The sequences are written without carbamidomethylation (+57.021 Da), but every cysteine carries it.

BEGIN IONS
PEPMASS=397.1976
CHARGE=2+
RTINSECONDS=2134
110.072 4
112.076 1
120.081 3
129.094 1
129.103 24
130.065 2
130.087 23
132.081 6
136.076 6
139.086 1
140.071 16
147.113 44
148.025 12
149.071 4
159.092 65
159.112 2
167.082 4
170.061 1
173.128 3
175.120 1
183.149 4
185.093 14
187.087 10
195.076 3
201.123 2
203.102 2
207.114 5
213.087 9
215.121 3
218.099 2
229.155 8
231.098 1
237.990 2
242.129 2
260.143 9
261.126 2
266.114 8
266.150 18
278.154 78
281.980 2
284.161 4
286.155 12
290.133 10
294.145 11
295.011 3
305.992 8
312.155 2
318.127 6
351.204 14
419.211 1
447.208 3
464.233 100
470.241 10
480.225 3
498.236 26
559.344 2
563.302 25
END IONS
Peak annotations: y1 = 147.113; y2 = 278.154; y3 = 464.233; y4 = 563.302; b2 = 231.098; y1-H2O = 129.103; y1-NH3 = 130.087; y2-H2O = 260.143; y2-NH3 = 261.126; y3-NH3 = 447.208; b2-H2O = 213.087; b3-H2O = 312.155; b4-H2O = 498.236; a2 = 203.102; int TV-CO = 173.128; int TV = 201.123; int VW = 286.155; int WM-CO = 290.133; int WM = 318.127; immonium W = 159.092
Best hit: ETVWMK
Match confidence: 95%
Chemical formula: C36H56N8O10S | Precursor mass error: -4.2 ppm | Precursor neutral mass: 792.381 Da | Residues the ladder does not order: E1-T2

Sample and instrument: Taxonomy: Homo sapiens. The protease here was trypsin. Note that fragmentation was by HCD.